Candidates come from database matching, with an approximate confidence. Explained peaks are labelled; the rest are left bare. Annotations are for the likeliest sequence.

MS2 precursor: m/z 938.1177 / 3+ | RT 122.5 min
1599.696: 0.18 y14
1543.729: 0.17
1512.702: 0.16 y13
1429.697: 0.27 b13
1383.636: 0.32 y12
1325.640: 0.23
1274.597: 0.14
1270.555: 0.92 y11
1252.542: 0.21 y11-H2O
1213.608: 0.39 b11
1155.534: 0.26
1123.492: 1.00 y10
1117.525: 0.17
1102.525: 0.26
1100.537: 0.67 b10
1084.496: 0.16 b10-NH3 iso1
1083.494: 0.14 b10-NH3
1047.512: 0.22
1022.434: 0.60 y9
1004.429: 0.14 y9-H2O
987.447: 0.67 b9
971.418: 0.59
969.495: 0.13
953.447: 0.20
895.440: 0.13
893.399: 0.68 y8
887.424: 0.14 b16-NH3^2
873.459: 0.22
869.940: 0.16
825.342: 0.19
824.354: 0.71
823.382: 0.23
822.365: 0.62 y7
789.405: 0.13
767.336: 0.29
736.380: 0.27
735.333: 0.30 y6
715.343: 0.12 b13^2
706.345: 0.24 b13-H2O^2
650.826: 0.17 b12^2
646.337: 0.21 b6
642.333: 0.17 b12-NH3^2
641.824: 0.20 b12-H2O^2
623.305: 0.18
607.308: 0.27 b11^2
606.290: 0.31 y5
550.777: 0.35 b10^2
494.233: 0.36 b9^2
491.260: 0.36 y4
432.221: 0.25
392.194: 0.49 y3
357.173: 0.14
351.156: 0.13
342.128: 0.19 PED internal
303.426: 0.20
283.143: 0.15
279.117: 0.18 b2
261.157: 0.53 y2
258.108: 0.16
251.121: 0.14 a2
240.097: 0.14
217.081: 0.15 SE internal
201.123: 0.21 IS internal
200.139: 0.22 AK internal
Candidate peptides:
1. MFAKPAPEDIISELFTEASEDVMNK [0.99]
Modified residues: none | Calculated monoisotopic mass: 2811.3347 Da | Explained intensity: 67% | Bonds covered: 17 of 24 | Precursor neutral mass: 2811.331 Da | Order not fixed by the main ion series: M1-F2, A3-A6, P7-D9, N24-K25

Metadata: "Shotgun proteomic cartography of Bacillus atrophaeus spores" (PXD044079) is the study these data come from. The sample comes from Bacillus atrophaeus ATCC 9372. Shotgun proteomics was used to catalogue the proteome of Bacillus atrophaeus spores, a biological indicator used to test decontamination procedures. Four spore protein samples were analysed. The sample: strain: ATCC 9372; material: spores; extract: SDS-PAGE single band, trypsin digest. Peptides were generated by digestion with trypsin. Spectra were acquired on Q Exactive HF.